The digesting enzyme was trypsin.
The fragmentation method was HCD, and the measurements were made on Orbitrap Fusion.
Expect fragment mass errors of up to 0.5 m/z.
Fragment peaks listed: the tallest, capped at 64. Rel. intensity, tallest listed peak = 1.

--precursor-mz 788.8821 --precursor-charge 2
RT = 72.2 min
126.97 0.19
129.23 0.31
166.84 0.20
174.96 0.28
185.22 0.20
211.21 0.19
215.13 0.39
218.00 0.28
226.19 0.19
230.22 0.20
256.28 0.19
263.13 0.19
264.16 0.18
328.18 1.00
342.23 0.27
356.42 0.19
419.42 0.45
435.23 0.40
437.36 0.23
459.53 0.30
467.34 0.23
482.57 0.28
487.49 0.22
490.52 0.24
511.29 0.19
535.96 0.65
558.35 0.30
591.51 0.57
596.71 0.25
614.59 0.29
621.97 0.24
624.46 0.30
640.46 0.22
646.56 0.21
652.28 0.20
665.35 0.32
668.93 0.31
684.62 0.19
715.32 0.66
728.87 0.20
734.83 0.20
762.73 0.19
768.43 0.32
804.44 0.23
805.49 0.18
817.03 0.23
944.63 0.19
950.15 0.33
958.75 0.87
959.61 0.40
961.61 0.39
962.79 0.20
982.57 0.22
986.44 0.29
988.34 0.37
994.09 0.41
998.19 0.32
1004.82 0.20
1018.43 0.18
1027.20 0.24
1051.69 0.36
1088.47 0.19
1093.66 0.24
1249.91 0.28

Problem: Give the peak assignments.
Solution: y1 +R 174.96 | y3 +PF 419.42 | y4 +A 490.52 | y6 +GV 646.56 | y8 +GT 804.44 | y10 +GP 958.75 | b2 +DV 215.13 | b3 +I 328.18 | b10 988.34 | y10 13C 959.61

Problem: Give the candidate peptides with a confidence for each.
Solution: DVIMC(cam)GPGTGVAPFR - almost certain

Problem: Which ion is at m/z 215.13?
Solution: That peak, m/z 215.13, is b2: the first 2 residues (DV), charge 1+.

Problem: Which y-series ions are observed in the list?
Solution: y1, y3, y4, y6, y8 and y10.